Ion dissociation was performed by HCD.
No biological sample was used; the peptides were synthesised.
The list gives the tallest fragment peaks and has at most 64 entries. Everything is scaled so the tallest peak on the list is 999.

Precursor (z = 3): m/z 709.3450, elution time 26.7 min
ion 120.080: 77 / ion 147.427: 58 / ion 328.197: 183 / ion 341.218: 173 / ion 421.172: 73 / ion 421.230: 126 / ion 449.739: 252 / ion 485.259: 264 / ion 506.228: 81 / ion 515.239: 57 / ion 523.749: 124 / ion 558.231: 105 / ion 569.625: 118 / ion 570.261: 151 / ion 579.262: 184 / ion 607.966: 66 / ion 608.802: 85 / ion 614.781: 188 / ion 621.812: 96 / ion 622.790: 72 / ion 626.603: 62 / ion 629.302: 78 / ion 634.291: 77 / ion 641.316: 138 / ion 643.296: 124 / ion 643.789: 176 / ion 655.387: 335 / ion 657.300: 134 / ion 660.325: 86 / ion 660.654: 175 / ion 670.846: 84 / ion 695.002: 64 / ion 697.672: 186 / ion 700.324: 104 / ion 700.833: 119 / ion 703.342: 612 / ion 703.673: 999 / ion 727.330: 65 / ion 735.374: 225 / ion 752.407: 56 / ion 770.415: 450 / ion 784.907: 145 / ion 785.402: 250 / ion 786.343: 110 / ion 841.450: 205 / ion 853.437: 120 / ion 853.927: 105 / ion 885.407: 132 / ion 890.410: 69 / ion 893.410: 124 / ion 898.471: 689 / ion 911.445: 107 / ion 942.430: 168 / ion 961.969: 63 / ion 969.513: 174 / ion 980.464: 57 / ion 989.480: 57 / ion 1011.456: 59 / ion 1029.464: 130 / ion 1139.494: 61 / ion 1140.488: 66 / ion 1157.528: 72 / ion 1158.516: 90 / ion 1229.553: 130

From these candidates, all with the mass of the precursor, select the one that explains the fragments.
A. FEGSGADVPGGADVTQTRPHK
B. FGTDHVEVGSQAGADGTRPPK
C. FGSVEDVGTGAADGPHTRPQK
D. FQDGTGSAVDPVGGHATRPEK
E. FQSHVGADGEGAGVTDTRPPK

Answer B: FGTDHVEVGSQAGADGTRPPK. The b and y ion matches total 2 for A, 27 for B, 0 for C, 0 for D and 2 for E.

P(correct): 0.99
Annotated peaks: parent-NH3^3 at 703.673, y9 at 898.471, parent-H2O^3 at 703.342, y7 at 770.415, y6 at 655.387, y10^2 at 485.259, y9^2 at 449.739, y16^2 M+1 at 785.402, y15^2 at 735.374, y8 at 841.450, b12^2 at 614.781, b11^2 at 579.262, y6^2 at 328.197, y20^3 M+1 at 660.654, y10 at 969.513, y3 at 341.218, b9 at 942.430, b11-H2O^2 at 570.261, y16^2 at 784.907, y19^3 at 641.316, b6 at 657.300, b8 at 885.407, b10 at 1029.464, y8^2 at 421.230, b13^2 at 643.296, b18^2 at 893.410, y17^2 at 853.437, b7 at 786.343, b5 at 558.231, y20^3 at 660.325, y14^2 at 670.846, b10-H2O^2 at 506.228, a6 at 629.302, b13-H2O^2 at 634.291, imm. F at 120.080, b4 at 421.172, b11 at 1157.528, b11-NH3 at 1140.488, b15-H2O^2 at 727.330, b11-H2O at 1139.494, b10-H2O at 1011.456, b10^2 at 515.239, y7-H2O at 752.407